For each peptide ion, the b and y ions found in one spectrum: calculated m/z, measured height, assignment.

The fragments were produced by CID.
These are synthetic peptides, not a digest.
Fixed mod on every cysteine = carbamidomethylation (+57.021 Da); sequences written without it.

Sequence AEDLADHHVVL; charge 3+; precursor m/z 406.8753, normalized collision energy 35
132.102 = 7 <y1>
201.087 = 11 <b2>
231.170 = 4 <y2>
302.682 = 1 <y5^2>
316.114 = 3 <b3>
330.239 = 2 <y3>
360.195 = 1 <y6^2>
376.664 = 1 <b7^2>
395.714 = 2 <y7^2>
429.198 = 1 <b4>
445.194 = 7 <b8^2>
452.256 = 6 <y8^2>
467.298 = 1 <y4>
494.728 = 26 <b9^2>
500.235 = 1 <b5>
509.769 = 100 <y9^2>
544.262 = 55 <b10^2>
574.291 = 11 <y10^2>
604.357 = 1 <y5>
615.262 = 1 <b6>
719.383 = 1 <y6>
752.321 = 1 <b7>
790.421 = 1 <y7>
889.380 = 2 <b8>
988.448 = 1 <b9>

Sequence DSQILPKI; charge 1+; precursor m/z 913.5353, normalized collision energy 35
260.197 = 1 <y2>
331.125 = 13 <b3>
357.250 = 100 <y3>
444.209 = 42 <b4>
470.334 = 24 <y4>
557.293 = 33 <b5>
583.418 = 8 <y5>
654.346 = 5 <b6>
711.476 = 5 <y6>
782.441 = 18 <b7>
798.508 = 37 <y7>

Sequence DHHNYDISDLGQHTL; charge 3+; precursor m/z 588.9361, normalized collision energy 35
233.150 = 2 <y2>
253.093 = 2 <b2>
278.148 = 1 <y5^2>
334.133 = 4 <b5^2>
334.690 = 10 <y6^2>
370.208 = 10 <y3>
390.152 = 2 <b3>
391.646 = 36 <b6^2>
435.719 = 15 <y8^2>
448.188 = 49 <b7^2>
491.704 = 46 <b8^2>
498.267 = 10 <y4>
504.195 = 3 <b4>
549.218 = 92 <b9^2>
549.775 = 47 <y10^2>
555.289 = 100 <y5>
605.760 = 58 <b10^2>
631.307 = 1 <y11^2>
634.271 = 32 <b11^2>
667.258 = 4 <b5>
668.373 = 29 <y6>
688.328 = 1 <y12^2>
698.300 = 19 <b12^2>
756.857 = 2 <y13^2>
766.829 = 17 <b13^2>
782.285 = 22 <b6>
783.400 = 34 <y7>
817.353 = 14 <b14^2>
825.387 = 1 <y14^2>
870.432 = 40 <y8>
895.369 = 15 <b7>
982.401 = 3 <b8>
983.516 = 5 <y9>
1097.428 = 9 <b9>
1098.543 = 7 <y10>
1210.512 = 1 <b10>
1261.606 = 1 <y11>

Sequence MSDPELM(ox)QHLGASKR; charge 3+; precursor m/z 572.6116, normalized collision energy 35
175.119 = 2 <y1>
219.080 = 4 <b2>
231.145 = 1 <y4^2>
303.214 = 1 <y2>
316.198 = 7 <y6^2>
334.107 = 9 <b3>
384.727 = 1 <y7^2>
390.246 = 1 <y3>
431.159 = 1 <b4>
448.757 = 1 <y8^2>
461.283 = 14 <y4>
518.305 = 3 <y5>
522.274 = 6 <y9^2>
543.223 = 5 <b9^2>
560.202 = 10 <b5>
578.816 = 3 <y10^2>
599.765 = 1 <b10^2>
631.389 = 1 <y6>
643.338 = 4 <y11^2>
663.794 = 1 <b12^2>
673.286 = 2 <b6>
691.864 = 100 <y12^2>
707.310 = 1 <b13^2>
749.378 = 35 <y13^2>
768.448 = 1 <y7>
771.358 = 3 <b14^2>
792.894 = 59 <y14^2>
820.322 = 1 <b7>
896.506 = 1 <y8>
948.380 = 1 <b8>
1085.439 = 1 <b9>

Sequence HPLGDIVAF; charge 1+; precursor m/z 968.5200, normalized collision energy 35
336.192 = 1 <y3>
348.203 = 1 <b3>
405.224 = 2 <b4>
449.276 = 1 <y4>
520.251 = 6 <b5>
564.303 = 3 <y5>
621.324 = 3 <y6>
633.336 = 19 <b6>
732.404 = 42 <b7>
734.408 = 41 <y7>
803.441 = 100 <b8>
831.461 = 60 <y8>

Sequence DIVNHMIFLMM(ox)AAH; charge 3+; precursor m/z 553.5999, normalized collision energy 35
156.077 = 1 <y1>
223.097 = 1 <y4^2>
227.114 = 2 <y2>
229.118 = 7 <b2>
288.617 = 11 <y5^2>
290.148 = 1 <b5^2>
298.151 = 6 <y3>
328.187 = 1 <b3>
345.159 = 20 <y6^2>
355.668 = 2 <b6^2>
412.210 = 17 <b7^2>
418.693 = 38 <y7^2>
442.230 = 1 <b4>
445.186 = 30 <y4>
475.235 = 2 <y8^2>
485.744 = 24 <b8^2>
540.756 = 2 <y9^2>
542.286 = 25 <b9^2>
576.227 = 74 <y5>
579.289 = 1 <b5>
607.807 = 23 <b10^2>
609.285 = 6 <y10^2>
666.307 = 14 <y11^2>
681.324 = 14 <b11^2>
689.311 = 28 <y6>
710.329 = 9 <b6>
715.841 = 100 <y12^2>
716.843 = 31 <b12^2>
752.361 = 6 <b13^2>
772.383 = 1 <y13^2>
823.413 = 22 <b7>
836.379 = 26 <y7>
949.463 = 1 <y8>
970.482 = 22 <b8>
1080.504 = 1 <y9>
1083.566 = 8 <b9>
1214.606 = 1 <b10>
1217.563 = 1 <y10>

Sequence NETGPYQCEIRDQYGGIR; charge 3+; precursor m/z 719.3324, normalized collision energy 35
244.093 = 5 <b2>
283.158 = 3 <y5^2>
288.203 = 1 <y2>
345.140 = 3 <b3>
345.224 = 3 <y3>
347.188 = 1 <y6^2>
402.162 = 2 <b4>
402.246 = 2 <y4>
404.701 = 1 <y7^2>
482.752 = 2 <y8^2>
499.215 = 1 <b5>
539.294 = 4 <y9^2>
565.309 = 1 <y5>
603.815 = 1 <y10^2>
662.278 = 1 <b6>
674.801 = 1 <b11^2>
683.830 = 6 <y11^2>
693.368 = 3 <y6>
747.860 = 4 <y12^2>
790.337 = 1 <b7>
796.344 = 1 <b13^2>
808.395 = 1 <y7>
829.391 = 2 <y13^2>
877.876 = 34 <b14^2>
877.918 = 34 <y14^2>
934.897 = 1 <b16^2>
950.367 = 1 <b8>
956.952 = 100 <y16^2>
964.496 = 1 <y8>
1077.580 = 1 <y9>
1079.410 = 1 <b9>
1192.494 = 1 <b10>
1206.623 = 1 <y10>

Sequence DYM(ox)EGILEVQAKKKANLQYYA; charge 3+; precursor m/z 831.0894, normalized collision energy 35
253.118 = 4 <y2>
279.098 = 3 <b2>
416.182 = 6 <y3>
426.133 = 12 <b3>
544.240 = 4 <y4>
555.176 = 9 <b4>
612.197 = 10 <b5>
649.367 = 4 <y11^2>
657.324 = 9 <y5>
697.337 = 10 <b12^2>
713.396 = 13 <y12^2>
725.281 = 22 <b6>
761.385 = 10 <b13^2>
762.930 = 23 <y13^2>
771.367 = 18 <y6>
838.365 = 3 <b7>
860.951 = 5 <b15^2>
883.994 = 72 <y15^2>
940.536 = 29 <y16^2>
967.408 = 7 <b8>
969.046 = 95 <y17^2>
970.499 = 20 <y8>
974.514 = 16 <b17^2>
1033.568 = 100 <y18^2>
1038.543 = 43 <b18^2>
1066.476 = 13 <b9>
1098.594 = 7 <y9>
1107.085 = 70 <y19^2>
1120.075 = 28 <b19^2>
1188.617 = 1 <y20^2>
1194.535 = 9 <b10>
1201.607 = 3 <b20^2>
1226.689 = 2 <y10>
1265.572 = 3 <b11>
1297.726 = 1 <y11>
1393.667 = 1 <b12>
1425.785 = 2 <y12>
1524.853 = 1 <y13>
1720.894 = 1 <b15>

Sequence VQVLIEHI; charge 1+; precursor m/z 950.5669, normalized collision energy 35
269.161 = 3 <y2>
327.203 = 7 <b3>
398.203 = 22 <y3>
440.287 = 8 <b4>
511.287 = 17 <y4>
553.371 = 12 <b5>
624.372 = 16 <y5>
682.413 = 25 <b6>
723.440 = 17 <y6>
819.472 = 100 <b7>
851.499 = 2 <y7>

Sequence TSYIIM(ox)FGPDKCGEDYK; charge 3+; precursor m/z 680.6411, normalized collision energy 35
213.105 = 1 <y3^2>
306.137 = 1 <y5^2>
310.176 = 7 <y2>
352.150 = 5 <b3>
386.153 = 1 <y6^2>
425.203 = 1 <y3>
450.200 = 1 <y7^2>
465.234 = 5 <b4>
507.713 = 1 <y8^2>
554.246 = 1 <y4>
556.240 = 8 <y9^2>
578.318 = 1 <b5>
584.751 = 6 <y10^2>
611.267 = 2 <y5>
635.313 = 1 <b11^2>
658.285 = 6 <y11^2>
715.328 = 1 <b12^2>
725.354 = 1 <b6>
731.802 = 12 <y12^2>
771.298 = 1 <y6>
788.345 = 45 <y13^2>
808.360 = 1 <b14^2>
844.887 = 45 <y14^2>
865.874 = 7 <b15^2>
872.422 = 1 <b7>
899.393 = 1 <y7>
926.418 = 100 <y15^2>
929.444 = 3 <b8>
947.405 = 1 <b16^2>
969.934 = 7 <y16^2>
1014.420 = 1 <y8>
1026.496 = 1 <b9>
1111.472 = 1 <y9>
1141.523 = 1 <b10>
1168.494 = 1 <y10>
1269.618 = 1 <b11>
1315.562 = 1 <y11>
1429.649 = 1 <b12>